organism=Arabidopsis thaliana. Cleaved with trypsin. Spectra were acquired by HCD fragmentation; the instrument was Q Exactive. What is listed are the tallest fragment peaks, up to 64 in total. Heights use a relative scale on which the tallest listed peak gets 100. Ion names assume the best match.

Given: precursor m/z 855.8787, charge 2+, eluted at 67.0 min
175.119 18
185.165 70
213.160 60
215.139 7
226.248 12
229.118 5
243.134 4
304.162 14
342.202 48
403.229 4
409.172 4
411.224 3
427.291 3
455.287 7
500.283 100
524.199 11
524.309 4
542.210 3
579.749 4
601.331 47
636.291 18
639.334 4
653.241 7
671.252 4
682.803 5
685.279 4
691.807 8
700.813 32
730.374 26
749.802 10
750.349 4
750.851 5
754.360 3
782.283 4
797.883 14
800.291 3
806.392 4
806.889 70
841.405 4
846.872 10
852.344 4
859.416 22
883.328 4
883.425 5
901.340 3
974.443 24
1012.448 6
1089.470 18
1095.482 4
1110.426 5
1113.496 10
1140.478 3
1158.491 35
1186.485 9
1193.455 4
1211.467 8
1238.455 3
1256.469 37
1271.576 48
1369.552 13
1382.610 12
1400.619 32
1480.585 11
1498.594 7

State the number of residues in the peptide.
14 amino acid residues.

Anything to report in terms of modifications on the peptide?
Yes, the peptide is modified: phosphorylation on S5.

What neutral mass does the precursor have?
In daltons, 1709.743, from (m/z − 1.00728) × 2.

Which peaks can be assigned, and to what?
  175.119 y1
  185.165 a2
  213.160 b2
  215.139 internal EL-CO
  229.118 internal VE
  243.134 internal EL
  304.162 y2
  342.202 b3
  403.229 y3
  427.291 a4
  455.287 b4
  500.283 y4
  524.309 b5-H3PO4
  579.749 y10-H3PO4++
  601.331 y5
  636.291 y11-H3PO4++
  639.334 b6-H3PO4
  685.279 y11++
  700.813 y12-H3PO4++
  730.374 y6
  749.802 y12++
  750.349 y13-H3PO4++
  750.851 y13-H3PO4++ M+1
  754.360 b7-H3PO4
  806.889 parent-H3PO4++
  841.405 y7-H2O
  846.872 parent-H2O++
  852.344 b7
  859.416 y7
  974.443 y8
  1012.448 b9-H3PO4
  1089.470 y9
  1110.426 b9
  1113.496 b10-H3PO4
  1158.491 y10-H3PO4
  1193.455 b10-H2O
  1211.467 b10
  1238.455 y10-H2O
  1256.469 y10
  1271.576 y11-H3PO4
  1369.552 y11
  1400.619 y12-H3PO4
  1480.585 y12-H2O
  1498.594 y12

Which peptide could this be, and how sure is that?
LVELS[Phospho]DDEETPVER
Est. probability: 99%
Close rivals: -

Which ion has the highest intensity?
That's y4 at m/z 500.283, in other words the last 4 residues (PVER), charge 1+.